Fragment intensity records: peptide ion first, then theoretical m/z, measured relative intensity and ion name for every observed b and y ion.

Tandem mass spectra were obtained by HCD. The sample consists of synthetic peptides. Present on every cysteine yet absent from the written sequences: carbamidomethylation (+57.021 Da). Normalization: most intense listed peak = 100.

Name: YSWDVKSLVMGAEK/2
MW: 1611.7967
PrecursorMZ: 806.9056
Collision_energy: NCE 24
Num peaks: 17
147.113 16 y1
251.103 10 b2
276.155 12 y2
404.214 27 y4
535.254 23 y5
552.209 45 b4
634.323 15 y6
651.277 45 b5
681.858 100 y12++
725.374 43 y13++
747.407 9 y7
779.372 56 b6
834.439 73 y8
962.534 70 y9
1061.602 40 y10
1078.557 11 b9
1176.629 32 y11

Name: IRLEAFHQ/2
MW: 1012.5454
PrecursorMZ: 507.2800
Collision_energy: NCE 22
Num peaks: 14
147.076 34 y1
270.192 3 b2
284.135 21 y2
383.277 1 b3
431.204 3 y3
434.245 100 b7++
450.738 1 y7++
502.241 5 y4
512.319 7 b4
583.356 5 b5
631.283 1 y5
730.425 31 b6
744.367 3 y6
867.484 32 b7

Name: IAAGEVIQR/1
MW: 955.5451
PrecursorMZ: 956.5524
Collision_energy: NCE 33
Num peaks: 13
175.119 100 y1
185.128 12 b2
256.166 9 b3
303.178 19 y2
313.187 12 b4
416.262 17 y3
442.230 58 b5
515.330 68 y4
541.298 89 b6
654.382 19 b7
701.394 10 y6
772.431 11 y7
782.441 7 b8

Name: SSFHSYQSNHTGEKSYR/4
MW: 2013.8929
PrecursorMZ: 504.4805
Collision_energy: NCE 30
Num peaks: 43
175.071 24 b2
175.119 11 y1
213.111 8 y3++
277.158 7 y4++
326.498 7 y8+++
338.182 15 y2
355.151 3 b6++
364.512 3 y9+++
370.190 4 y6++
393.523 8 y10+++
419.180 8 b7++
420.714 23 y7++
425.214 56 y3
436.209 3 y11+++
459.199 15 b4
462.696 1 b8++
489.244 35 y8++
490.564 6 y12+++
519.574 13 y13+++
546.265 28 y9++
559.913 27 b15+++
565.261 79 y14+++
588.247 3 b10++
589.781 100 y10++
614.284 62 y15+++
638.771 2 b11++
643.294 60 y16+++
653.810 23 y11++
667.281 3 b12++
682.352 3 y5
709.294 15 b6
731.803 14 b13++
735.342 15 y12++
739.373 32 y6
778.858 48 y13++
795.850 3 b14++
837.353 7 b7
839.366 3 b15++
840.421 25 y7
847.388 6 y14++
924.385 1 b8
977.480 3 y8
1038.427 3 b9

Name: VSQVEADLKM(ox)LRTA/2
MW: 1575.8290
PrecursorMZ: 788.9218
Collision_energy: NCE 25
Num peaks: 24
187.108 12 b2
315.166 63 b3
347.204 15 y3
414.235 43 b4
460.288 16 y4
517.787 10 y9++
543.277 26 b5
582.308 29 y10++
607.323 34 y5
614.314 15 b6
631.842 29 y11++
693.874 57 b12++
695.872 89 y12++
729.341 41 b7
735.418 37 y6
739.388 100 y13++
744.398 52 b13++
842.425 22 b8
848.502 64 y7
963.529 49 y8
1034.566 74 y9
1163.609 99 y10
1230.640 10 b11
1262.677 33 y11

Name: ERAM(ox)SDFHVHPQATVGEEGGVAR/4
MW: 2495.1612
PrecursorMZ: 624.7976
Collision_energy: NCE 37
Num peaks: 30
175.119 25 y1
230.137 3 y5++
246.156 28 y2
286.151 2 b2
345.224 5 y3
402.246 18 y4
459.267 100 y5
484.554 22 b12+++
495.709 23 b8++
508.233 12 b13+++
541.916 4 b14+++
545.243 11 b9++
588.310 57 y6
613.772 35 b10++
662.299 4 b11++
706.282 25 b6
717.353 17 y7
726.328 22 b12++
761.846 16 b13++
774.374 85 y8
812.370 8 b14++
853.351 7 b7
873.442 18 y9
890.415 8 b16++
954.937 3 b17++
974.490 7 y10
990.410 5 b8
1045.527 6 y11
1089.478 18 b9
1226.537 17 b10

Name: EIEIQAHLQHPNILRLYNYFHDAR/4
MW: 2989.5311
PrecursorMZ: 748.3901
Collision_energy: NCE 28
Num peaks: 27
175.119 6 y1
243.134 31 b2
246.156 100 y2
372.177 29 b3
485.261 5 b4
498.242 3 y4
597.981 43 y14+++
600.312 7 b10++
613.319 4 b5
643.667 5 y15+++
645.310 4 y5
684.356 4 b6
686.354 8 y16+++
724.048 13 y17+++
728.396 3 b18+++
734.378 8 y11++
769.735 38 y18+++
793.414 52 y19+++
821.415 4 b7
836.100 49 y20+++
873.795 43 y21+++
896.468 41 y14++
916.809 93 y22+++
954.503 4 y23+++
964.998 9 y15++
1062.558 5 b9
1085.569 10 y17++

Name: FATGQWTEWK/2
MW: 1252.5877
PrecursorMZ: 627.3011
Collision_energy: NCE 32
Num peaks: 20
147.113 33 y1
219.113 100 b2
320.160 15 b3
333.192 68 y2
377.182 1 b4
439.214 3 y6++
462.235 20 y3
467.725 1 y7++
505.241 3 b5
518.248 5 y8++
553.767 1 y9++
563.282 43 y4
691.320 2 b6
749.362 52 y5
792.367 1 b7
877.420 14 y6
921.410 1 b8
934.442 53 y7
1035.489 78 y8
1106.526 21 y9

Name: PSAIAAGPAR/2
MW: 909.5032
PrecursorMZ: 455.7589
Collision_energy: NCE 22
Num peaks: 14
175.119 5 y1
185.092 26 b2
256.129 42 b3
343.209 8 y3
369.213 50 b4
400.230 48 y4
407.233 5 y9++
440.250 29 b5
471.267 61 y5
511.287 23 b6
542.305 100 y6
655.389 27 y7
726.426 52 y8
813.458 34 y9

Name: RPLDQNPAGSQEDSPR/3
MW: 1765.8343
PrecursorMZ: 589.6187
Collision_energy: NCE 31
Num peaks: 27
175.119 2 y1
254.161 4 b2
272.172 5 y2
305.669 2 b5++
359.204 14 y3
362.690 21 b6++
366.170 2 y6++
367.245 4 b3
409.686 1 y7++
411.217 16 b7++
446.735 7 b8++
474.231 13 y4
475.246 7 b9++
482.272 10 b4
518.762 2 b10++
522.241 21 y10++
603.273 21 y5
610.331 19 b5
724.374 100 b6
731.332 16 y6
818.364 13 y7
875.385 92 y8
892.464 8 b8
946.422 14 y9
949.485 7 b9
1036.517 2 b10
1043.475 11 y10

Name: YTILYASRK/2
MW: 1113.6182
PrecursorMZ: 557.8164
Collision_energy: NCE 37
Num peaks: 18
147.113 2 y1
231.145 1 y4++
265.118 50 b2
303.214 3 y2
312.677 4 y5++
369.219 8 y6++
378.202 7 b3
390.246 12 y3
425.761 4 y7++
461.283 41 y4
476.285 3 y8++
484.764 1 b8++
491.286 2 b4
624.346 100 y5
737.430 82 y6
850.515 39 y7
951.562 12 y8
968.520 1 b8

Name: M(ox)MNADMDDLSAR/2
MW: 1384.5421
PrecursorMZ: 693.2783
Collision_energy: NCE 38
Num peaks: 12
175.119 77 y1
246.156 13 y2
279.083 46 b2
333.188 24 y3
393.126 17 b3
446.272 100 y4
561.299 79 y5
676.326 42 y6
807.367 84 y7
922.393 73 y8
993.431 39 y9
1107.474 61 y10